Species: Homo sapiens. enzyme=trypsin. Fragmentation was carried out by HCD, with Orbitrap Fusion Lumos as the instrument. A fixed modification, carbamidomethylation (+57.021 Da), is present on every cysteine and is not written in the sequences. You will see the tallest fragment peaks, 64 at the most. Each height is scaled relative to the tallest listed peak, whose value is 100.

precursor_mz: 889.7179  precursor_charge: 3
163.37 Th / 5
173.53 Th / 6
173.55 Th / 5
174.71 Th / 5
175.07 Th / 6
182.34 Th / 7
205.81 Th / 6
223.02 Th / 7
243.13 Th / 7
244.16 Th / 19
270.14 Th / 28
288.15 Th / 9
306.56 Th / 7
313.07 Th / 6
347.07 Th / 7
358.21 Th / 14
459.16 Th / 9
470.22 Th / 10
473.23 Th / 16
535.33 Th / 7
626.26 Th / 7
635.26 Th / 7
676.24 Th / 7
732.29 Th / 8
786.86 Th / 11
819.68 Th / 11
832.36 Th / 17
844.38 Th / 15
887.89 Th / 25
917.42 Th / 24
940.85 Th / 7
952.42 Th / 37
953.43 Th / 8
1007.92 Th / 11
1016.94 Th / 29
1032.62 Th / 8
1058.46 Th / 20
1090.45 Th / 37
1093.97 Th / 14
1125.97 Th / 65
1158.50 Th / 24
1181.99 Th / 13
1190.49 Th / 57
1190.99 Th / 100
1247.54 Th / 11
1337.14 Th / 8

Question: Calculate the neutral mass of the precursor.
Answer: It comes to 2666.132 Da, via (m/z − 1.00728) × 3.

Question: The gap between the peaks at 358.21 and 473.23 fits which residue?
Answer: Difference 115.02, in line with aspartate (D) (residue mass 115.03).

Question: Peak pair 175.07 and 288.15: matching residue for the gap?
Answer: Spacing 113.08 -> leucine or isoleucine (L/I), residue mass 113.08.

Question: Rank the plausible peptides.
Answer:
1. SSIEAM[Oxidation]EESDRPCEISEIDDNPK [0.99]

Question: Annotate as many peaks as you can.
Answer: 175.07 is b2, 243.13 is internal-IE, 244.16 is y2, 270.14 is b3-H2O, 288.15 is b3, 358.21 is y3, 470.22 is b5-H2O, 473.23 is y4, 626.26 is b11²⁺, 635.26 is b6, 786.86 is y13²⁺, 844.38 is y14²⁺, 887.89 is y15²⁺, 917.42 is y8, 952.42 is y16²⁺, 1007.92 is y17-H2O²⁺, 1016.94 is y17²⁺, 1058.46 is y18-CH4SO²⁺, 1090.45 is y18²⁺, 1093.97 is y19-CH4SO²⁺, 1125.97 is y19²⁺, 1158.50 is y20-CH4SO²⁺, 1181.99 is y20-NH3²⁺, 1190.49 is y20²⁺, 1190.99 is y20²⁺ 13C

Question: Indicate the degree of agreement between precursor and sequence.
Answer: Error in ppm: -0.2 (calculated m/z 889.7181).

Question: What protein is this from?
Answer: Opalin (OPALIN, Q96PE5), residues 58 to 80.

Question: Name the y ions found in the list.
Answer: y2, y3, y4, y8, y13, y14, y15, y16, y17, y18, y19 and y20.